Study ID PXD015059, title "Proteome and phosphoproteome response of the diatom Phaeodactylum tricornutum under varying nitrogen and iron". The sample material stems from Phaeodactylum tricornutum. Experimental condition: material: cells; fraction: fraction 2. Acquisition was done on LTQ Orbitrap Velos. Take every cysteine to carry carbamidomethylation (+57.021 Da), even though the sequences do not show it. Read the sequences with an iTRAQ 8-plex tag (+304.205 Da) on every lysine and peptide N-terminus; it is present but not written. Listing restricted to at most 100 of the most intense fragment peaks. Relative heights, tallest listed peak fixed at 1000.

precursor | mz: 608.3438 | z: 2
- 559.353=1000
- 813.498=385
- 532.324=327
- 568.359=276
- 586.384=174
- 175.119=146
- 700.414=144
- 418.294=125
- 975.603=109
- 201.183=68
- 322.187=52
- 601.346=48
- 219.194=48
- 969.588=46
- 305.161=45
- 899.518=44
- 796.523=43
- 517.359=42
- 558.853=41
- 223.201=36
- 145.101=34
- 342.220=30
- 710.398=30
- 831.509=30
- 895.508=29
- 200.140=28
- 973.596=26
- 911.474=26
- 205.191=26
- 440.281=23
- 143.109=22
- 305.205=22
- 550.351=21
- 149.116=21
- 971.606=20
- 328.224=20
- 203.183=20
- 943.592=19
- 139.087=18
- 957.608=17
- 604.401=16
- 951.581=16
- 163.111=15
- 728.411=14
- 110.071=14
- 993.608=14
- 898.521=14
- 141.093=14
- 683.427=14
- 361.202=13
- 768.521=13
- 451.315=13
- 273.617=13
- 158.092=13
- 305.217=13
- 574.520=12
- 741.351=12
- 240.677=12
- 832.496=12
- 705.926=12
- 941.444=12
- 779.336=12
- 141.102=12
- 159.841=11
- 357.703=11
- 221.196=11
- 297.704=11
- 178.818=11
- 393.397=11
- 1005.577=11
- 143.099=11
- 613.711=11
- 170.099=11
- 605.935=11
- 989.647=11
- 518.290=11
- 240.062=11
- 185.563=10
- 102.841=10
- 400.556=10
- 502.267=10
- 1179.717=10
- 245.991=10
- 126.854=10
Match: LVS(+79.97)PLFR
P(correct): 99%
Calculated mass: 1214.6731 Da
Bonds covered: 5 of 6
Neutral mass: 1214.673 Da
Fragment assignments: 158.09 y1-NH3, 175.12 y1, 305.16 y2-NH3, 305.22 whole tag, 322.19 y2, 418.29 b1, 517.36 b2, 532.32 y4, 559.35 p-H3PO4^2, 586.38 b3-H3PO4, 601.35 y5-H3PO4, 700.41 y6-H3PO4, 796.52 b5-H3PO4, 943.59 b6-H3PO4